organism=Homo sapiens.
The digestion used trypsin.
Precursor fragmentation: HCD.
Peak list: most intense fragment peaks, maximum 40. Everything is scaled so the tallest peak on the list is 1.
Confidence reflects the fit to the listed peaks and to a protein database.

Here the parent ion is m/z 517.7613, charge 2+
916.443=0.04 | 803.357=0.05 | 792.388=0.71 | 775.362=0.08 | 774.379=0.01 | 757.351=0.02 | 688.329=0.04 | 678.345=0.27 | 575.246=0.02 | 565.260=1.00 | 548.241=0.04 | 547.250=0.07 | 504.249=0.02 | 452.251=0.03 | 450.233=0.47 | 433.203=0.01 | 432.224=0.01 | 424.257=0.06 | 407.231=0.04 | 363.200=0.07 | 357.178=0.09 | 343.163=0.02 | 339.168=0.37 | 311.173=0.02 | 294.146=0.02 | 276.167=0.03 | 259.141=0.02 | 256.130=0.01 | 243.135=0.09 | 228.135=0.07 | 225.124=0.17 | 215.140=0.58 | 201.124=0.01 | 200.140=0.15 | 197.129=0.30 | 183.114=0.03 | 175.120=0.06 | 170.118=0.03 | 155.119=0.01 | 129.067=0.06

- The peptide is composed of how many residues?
  9 residues long.

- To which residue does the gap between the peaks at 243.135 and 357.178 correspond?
  The residue mass of asparagine (N) is 114.043, which matches the gap of 114.043.

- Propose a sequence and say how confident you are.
    EINIDSSTR (confidence 99%)

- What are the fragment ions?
  y1	175.120
y2	276.167
y3	363.200
y4	450.233
y5	565.260
y6	678.345
y7	792.388
b2	243.135
b3	357.178
y2-NH3	259.141
y4-H2O	432.224
y4-NH3	433.203
y5-H2O	547.250
y7-H2O	774.379
y7-NH3	775.362
b2-H2O	225.124
b3-H2O	339.168
b4-H2O	452.251
a2	215.140
int IN-CO	200.140
int IN	228.135
int NID	343.163

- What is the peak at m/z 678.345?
  The peak at m/z 678.345 is assigned to y6, which represents the last 6 residues (IDSSTR), charge 1+.

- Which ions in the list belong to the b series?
  b2 and b3.